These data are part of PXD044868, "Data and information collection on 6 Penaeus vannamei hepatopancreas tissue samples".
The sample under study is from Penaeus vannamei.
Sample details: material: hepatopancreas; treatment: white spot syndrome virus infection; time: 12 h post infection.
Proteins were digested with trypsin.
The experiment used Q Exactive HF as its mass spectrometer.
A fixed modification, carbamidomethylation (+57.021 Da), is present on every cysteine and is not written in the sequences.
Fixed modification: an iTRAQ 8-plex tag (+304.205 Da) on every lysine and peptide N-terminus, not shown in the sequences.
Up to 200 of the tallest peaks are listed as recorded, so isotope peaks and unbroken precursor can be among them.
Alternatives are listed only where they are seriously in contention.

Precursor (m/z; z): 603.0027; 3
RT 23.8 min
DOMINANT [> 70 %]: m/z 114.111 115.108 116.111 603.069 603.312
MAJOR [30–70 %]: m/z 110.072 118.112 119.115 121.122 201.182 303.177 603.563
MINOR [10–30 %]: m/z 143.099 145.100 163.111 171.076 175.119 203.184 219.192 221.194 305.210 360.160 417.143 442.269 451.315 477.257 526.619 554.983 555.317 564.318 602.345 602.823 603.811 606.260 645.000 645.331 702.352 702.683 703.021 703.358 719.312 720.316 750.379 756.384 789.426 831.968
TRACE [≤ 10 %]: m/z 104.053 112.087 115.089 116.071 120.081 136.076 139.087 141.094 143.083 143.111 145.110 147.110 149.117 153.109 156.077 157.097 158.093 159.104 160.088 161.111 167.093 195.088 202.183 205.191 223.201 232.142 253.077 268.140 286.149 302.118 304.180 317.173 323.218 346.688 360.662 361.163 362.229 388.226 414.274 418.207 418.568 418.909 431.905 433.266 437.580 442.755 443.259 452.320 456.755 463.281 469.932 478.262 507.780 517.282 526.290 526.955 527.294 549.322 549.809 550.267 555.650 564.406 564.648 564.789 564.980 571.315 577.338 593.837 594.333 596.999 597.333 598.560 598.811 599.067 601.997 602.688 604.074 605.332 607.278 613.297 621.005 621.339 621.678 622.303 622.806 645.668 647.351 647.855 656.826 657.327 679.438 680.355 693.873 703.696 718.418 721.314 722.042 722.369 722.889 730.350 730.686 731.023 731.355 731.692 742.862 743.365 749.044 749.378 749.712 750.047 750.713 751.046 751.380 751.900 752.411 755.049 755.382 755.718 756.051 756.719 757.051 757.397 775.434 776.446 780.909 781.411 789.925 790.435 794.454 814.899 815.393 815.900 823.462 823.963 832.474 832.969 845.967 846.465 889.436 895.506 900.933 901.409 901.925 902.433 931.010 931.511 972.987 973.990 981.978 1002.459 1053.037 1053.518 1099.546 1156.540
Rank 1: HYLGHTDDIK
Estimated confidence: confident
Elemental formula: C67[13C]14H127N21[15N]2O23 | Precursor error: -1.3 ppm | Intensity explained: 31% | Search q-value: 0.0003 | Protein match: Echinoderm microtubule-associated protein-like 1 (C7M84_007343, A0A3R7QC40) | Position in protein: 334-343 | Protein's organism: Penaeus vannamei | Observed mass: 1805.986 Da
Matched peaks:
| m/z | ion |
|---|---|
| 110.072 | imm H |
| 114.111 | reporter |
| 115.108 | reporter |
| 116.111 | reporter |
| 118.112 | reporter |
| 119.115 | reporter |
| 121.122 | reporter |
| 136.076 | imm Y |
| 303.177 | b2^2 |
| 305.210 | tag ion |
| 388.226 | b4^2 |
| 414.274 | a1 |
| 442.269 | b1 |
| 451.315 | y1 |
| 452.320 | y1 isotope |
| 456.755 | b5^2 |
| 507.780 | y6-18^2 |
| 564.406 | y2 |
| 564.789 | b7^2 |
| 577.338 | a2 |
| 596.999 | parent-18^3 |
| 597.333 | parent-18^3 isotope |
| 605.332 | b2 |
| 613.297 | b8-18^2 |
| 622.303 | b8^2 |
| 622.806 | b8^2 isotope |
| 679.438 | y3 |
| 718.418 | b3 |
| 775.434 | b4 |
| 776.446 | y4-18 |
| 794.454 | y4 |
| 895.506 | y5 |